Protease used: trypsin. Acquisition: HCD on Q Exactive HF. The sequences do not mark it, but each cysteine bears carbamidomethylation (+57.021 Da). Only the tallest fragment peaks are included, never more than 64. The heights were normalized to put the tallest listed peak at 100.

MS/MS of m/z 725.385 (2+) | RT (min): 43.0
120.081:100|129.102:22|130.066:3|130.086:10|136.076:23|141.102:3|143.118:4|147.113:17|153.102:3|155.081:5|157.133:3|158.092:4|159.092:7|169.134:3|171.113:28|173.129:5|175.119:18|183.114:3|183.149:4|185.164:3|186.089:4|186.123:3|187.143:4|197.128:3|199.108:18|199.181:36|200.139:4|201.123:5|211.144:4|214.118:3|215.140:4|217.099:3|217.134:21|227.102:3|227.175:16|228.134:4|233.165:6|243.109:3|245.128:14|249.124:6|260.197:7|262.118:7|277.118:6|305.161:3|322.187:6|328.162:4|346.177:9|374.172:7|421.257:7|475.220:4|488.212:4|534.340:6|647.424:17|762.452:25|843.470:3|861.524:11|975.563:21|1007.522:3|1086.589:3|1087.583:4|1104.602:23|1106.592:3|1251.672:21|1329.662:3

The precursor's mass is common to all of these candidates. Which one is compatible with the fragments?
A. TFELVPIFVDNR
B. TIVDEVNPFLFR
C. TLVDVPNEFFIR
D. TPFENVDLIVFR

(D)
The b and y ions that match come to 2 for A, 3 for B, 2 for C and 13 for D.

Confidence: very likely
Ions assigned: 120.081 imm F, 199.181 internal LI-28, 171.113 a2, 762.452 y6, 1104.602 y9, 975.563 y8, 1251.672 y10, 217.134 internal PF-28, 175.119 y1, 199.108 b2, 647.424 y5, 227.175 internal LI, 245.128 internal PF, 861.524 y7, 346.177 b3, 374.172 internal PFE, 421.257 y3, 249.124 internal FE-28, 534.340 y4, 322.187 y2, 277.118 internal FE, 475.220 b4, 158.092 y1-17, 328.162 b3-18, 1087.583 y9-17, 488.212 internal PFEN, 1086.589 y9-18, 305.161 y2-17, 214.118 internal NV, 186.123 internal NV-28